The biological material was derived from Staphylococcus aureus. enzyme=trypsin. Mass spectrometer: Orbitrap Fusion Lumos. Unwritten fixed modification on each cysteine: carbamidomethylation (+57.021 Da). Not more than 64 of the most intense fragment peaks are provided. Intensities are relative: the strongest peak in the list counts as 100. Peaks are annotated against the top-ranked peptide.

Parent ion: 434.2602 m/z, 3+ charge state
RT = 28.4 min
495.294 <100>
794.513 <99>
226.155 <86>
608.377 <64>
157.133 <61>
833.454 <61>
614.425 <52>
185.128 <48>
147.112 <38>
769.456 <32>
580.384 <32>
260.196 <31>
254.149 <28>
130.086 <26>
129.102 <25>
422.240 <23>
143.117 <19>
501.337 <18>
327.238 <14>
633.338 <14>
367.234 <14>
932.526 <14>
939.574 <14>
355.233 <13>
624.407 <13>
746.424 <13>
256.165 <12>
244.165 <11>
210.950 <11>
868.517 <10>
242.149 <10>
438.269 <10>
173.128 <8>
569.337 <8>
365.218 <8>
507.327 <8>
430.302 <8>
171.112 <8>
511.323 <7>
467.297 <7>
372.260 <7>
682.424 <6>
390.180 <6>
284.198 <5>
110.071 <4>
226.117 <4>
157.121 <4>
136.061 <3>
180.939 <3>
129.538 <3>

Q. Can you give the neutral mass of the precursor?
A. Neutral mass: 1299.759 Da; formula: (m/z − 1.00728) × 3.

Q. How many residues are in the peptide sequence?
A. Peptide length = 12 residues.

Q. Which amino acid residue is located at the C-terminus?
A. Lysine, symbol K.

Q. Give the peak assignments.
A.
y1-H2O	129.102
y1-NH3	130.086
y1	147.112
a2	157.133
b2	185.128
y2-H2O	226.155
y2	244.165
int(AIA)	256.165
int(IAV)	284.198
y3-NH3	355.233
y3	372.260
int(M(ox)NK)	390.180
y5-CH4SO	569.337
y5	633.338
y6-CH4SO	682.424
y6	746.424
y7-CH4SO	769.456
y7	833.454
y8	932.526

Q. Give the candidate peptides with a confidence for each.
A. LAIAVSLM(ox)NKPK (confidence 99%)

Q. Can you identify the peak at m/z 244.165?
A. For m/z 244.165, the assignment is y2: the last 2 residues (PK), charge 1+.

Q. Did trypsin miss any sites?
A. Missed cleavages: none.

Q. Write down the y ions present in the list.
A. y1, y2, y3, y5, y6, y7 and y8.

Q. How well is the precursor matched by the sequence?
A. Theory gives m/z 434.2601; the error is then +0.3 ppm.